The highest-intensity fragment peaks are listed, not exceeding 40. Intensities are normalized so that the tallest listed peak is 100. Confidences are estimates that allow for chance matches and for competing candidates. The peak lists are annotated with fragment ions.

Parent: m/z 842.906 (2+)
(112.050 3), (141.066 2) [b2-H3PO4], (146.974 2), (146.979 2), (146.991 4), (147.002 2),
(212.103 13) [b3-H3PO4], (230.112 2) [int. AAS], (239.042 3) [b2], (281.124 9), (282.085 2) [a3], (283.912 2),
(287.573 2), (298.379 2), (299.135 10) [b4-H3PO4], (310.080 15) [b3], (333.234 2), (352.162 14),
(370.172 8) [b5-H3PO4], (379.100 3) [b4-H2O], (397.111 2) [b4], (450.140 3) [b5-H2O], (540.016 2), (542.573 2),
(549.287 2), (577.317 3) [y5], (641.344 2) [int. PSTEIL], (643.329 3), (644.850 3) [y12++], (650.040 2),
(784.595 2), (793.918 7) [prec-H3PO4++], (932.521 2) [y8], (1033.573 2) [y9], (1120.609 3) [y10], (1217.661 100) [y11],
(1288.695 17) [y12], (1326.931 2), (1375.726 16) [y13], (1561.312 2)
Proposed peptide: S(+79.97)AASAPSTEILTELSK
Confidence: 99%
PTMs: phosphorylation on S1 | Molecular formula: C68H118N17O30P | Calculated mass: 1683.7968 Da | Intensity explained: 78% | Bond coverage: 8 of 15 | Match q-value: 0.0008 | Protein: Cilia- and flagella-associated protein 157 (A0A913Y798) | Species: Exaiptasia diaphana | Neutral mass: 1683.797 Da | Residues the ladder does not order: S1-A2, E9-L11, T12-K16

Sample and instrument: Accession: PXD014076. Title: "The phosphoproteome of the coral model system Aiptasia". Sampled organism(s): Exaiptasia diaphana. Conditions of this sample: material: whole anemones; extract: TiO2 phosphopeptide enrichment after high pH fractionation. The proteins were cleaved with trypsin. Fragment peaks have been charge-reduced to 1+ wherever their charge could be determined.